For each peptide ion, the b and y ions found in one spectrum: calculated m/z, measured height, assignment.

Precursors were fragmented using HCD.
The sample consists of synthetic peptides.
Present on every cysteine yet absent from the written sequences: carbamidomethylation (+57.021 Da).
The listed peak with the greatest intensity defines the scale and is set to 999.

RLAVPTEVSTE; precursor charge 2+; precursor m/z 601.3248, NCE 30
> 148.060 250 <y1>
> 249.108 440 <y2>
> 319.703 20 <b6++>
> 336.140 130 <y3>
> 341.230 40 <b3>
> 384.224 40 <b7++>
> 433.758 50 <b8++>
> 435.209 30 <y4>
> 440.298 549 <b4>
> 477.274 60 <b9++>
> 638.398 140 <b6>
> 762.352 120 <y7>
> 767.441 999 <b7>
> 866.509 679 <b8>
> 953.541 360 <b9>
> 1054.589 70 <b10>

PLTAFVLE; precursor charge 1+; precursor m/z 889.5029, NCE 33
> 211.144 320 <b2>
> 261.145 130 <y2>
> 312.192 669 <b3>
> 383.229 749 <b4>
> 507.281 40 <y4>
> 530.297 999 <b5>
> 629.366 529 <b6>
> 742.450 90 <b7>

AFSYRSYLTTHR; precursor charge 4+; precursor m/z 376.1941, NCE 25
> 156.593 20 <y2++>
> 175.119 200 <y1>
> 207.116 170 <y3++>
> 219.113 100 <b2>
> 257.640 160 <y4++>
> 306.145 50 <b3>
> 312.178 280 <y2>
> 314.182 70 <y5++>
> 399.544 60 <y9+++>
> 413.226 639 <y3>
> 428.555 519 <y10+++>
> 477.577 120 <y11+++>
> 514.273 999 <y4>
> 517.281 30 <y8++>
> 598.812 250 <y9++>
> 627.357 160 <y5>
> 642.328 679 <y10++>

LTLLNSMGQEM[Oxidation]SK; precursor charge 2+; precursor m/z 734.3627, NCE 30
> 147.113 92 <y1>
> 215.139 597 <b2>
> 234.145 92 <y2>
> 328.223 264 <b3>
> 381.180 172 <y3>
> 441.307 57 <b4>
> 510.223 149 <y4>
> 514.213 46 <y9++>
> 555.350 23 <b5>
> 570.755 23 <y10++>
> 627.297 23 <y11++>
> 638.281 69 <y5>
> 695.303 586 <y6>
> 826.343 356 <y7>
> 913.375 597 <y8>
> 1027.418 999 <y9>
> 1140.502 436 <y10>
> 1253.586 161 <y11>

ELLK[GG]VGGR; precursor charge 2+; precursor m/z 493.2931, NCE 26
> 175.119 50 <y1>
> 232.140 90 <y2>
> 243.134 290 <b2>
> 289.162 839 <y3>
> 315.688 190 <y5++>
> 372.230 539 <y6++>
> 388.230 999 <y4>
> 428.772 100 <y7++>
> 598.356 60 <b4>
> 630.368 879 <y5>
> 697.424 40 <b5>
> 743.452 579 <y6>
> 856.536 10 <y7>

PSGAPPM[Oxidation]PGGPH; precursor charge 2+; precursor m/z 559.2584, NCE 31
> 156.077 480 <y1>
> 185.092 230 <b2>
> 242.114 440 <b3>
> 313.151 929 <b4>
> 403.187 500 <y8++>
> 410.203 110 <b5>
> 464.225 330 <y5>
> 654.292 90 <b7>
> 708.313 170 <y7>
> 805.366 999 <y8>
> 876.403 70 <y9>
> 933.425 150 <y10>
> 1020.457 160 <y11>

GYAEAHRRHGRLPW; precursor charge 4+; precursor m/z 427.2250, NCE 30
> 221.092 30 <b2>
> 302.150 20 <y2>
> 429.243 70 <y10+++>
> 472.257 80 <y11+++>
> 495.936 999 <y12+++>
> 550.290 40 <y13+++>

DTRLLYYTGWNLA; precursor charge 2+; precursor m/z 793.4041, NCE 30
> 159.095 979 <W immonium>
> 203.139 310 <y2>
> 317.182 100 <y3>
> 373.183 140 <b3>
> 486.267 110 <b4>
> 513.766 30 <b8++>
> 542.277 60 <b9++>
> 599.351 609 <b5>
> 635.317 70 <b10++>
> 661.330 80 <y6>
> 692.338 230 <b11++>
> 748.880 519 <b12++>
> 762.414 799 <b6>
> 824.394 40 <y7>
> 925.478 699 <b7>
> 1026.526 559 <b8>
> 1083.547 999 <b9>
> 1269.626 490 <b10>
> 1383.669 769 <b11>